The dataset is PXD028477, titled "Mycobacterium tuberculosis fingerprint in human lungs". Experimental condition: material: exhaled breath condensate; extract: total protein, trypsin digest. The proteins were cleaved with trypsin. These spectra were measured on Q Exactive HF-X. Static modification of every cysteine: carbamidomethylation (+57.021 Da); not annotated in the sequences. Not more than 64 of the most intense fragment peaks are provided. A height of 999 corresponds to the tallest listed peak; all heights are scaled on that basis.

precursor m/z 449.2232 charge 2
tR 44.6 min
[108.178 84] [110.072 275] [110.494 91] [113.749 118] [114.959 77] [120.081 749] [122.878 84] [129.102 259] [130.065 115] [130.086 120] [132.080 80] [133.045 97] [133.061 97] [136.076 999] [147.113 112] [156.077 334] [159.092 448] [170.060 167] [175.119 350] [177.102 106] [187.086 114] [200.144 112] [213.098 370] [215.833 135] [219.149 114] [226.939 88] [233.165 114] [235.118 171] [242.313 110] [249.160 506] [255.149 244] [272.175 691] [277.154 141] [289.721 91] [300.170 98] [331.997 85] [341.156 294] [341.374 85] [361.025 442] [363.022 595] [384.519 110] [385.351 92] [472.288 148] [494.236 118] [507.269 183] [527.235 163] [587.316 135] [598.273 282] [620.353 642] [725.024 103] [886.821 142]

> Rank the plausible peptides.
* WIAWGAGH [99%]

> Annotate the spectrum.
a2 at 272.175 | immonium W at 159.092 | y2 at 213.098 | y1 at 156.077 | y4 at 341.156 | y6 at 598.273 | immonium H at 110.072 | y5 at 527.235 | b2 at 300.170